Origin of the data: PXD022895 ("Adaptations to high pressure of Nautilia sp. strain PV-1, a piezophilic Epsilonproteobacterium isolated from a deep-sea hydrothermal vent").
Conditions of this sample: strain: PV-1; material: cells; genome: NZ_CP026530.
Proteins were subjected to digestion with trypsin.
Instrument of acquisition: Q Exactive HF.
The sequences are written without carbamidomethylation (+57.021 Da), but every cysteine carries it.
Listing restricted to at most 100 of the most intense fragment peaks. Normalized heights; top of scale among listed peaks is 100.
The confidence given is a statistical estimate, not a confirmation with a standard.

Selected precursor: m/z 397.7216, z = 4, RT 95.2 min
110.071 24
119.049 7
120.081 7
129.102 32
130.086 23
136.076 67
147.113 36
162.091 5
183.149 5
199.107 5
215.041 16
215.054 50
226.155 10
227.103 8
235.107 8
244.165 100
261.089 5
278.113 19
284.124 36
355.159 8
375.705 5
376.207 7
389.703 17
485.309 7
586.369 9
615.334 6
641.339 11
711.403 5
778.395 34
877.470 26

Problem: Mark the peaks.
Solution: H immonium = 110.07, y1-H2O+ = 129.10, y1-NH3+ = 130.09, Y immonium = 136.08, y1+ = 147.11, int(PE-CO) = 199.11, y2-H2O+ = 226.16, int(PE) = 227.10, y2+ = 244.17, b2-NH3+ = 261.09, b2+ = 278.11, int(PEG) = 284.12, int(PEGA) = 355.16, b6++ = 389.70, y5+ = 485.31, b5+ = 641.34, y7+ = 711.40, b6+ = 778.40, b7+ = 877.47

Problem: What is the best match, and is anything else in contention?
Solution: YNIHIHVPEGAIPK - very strong, 99%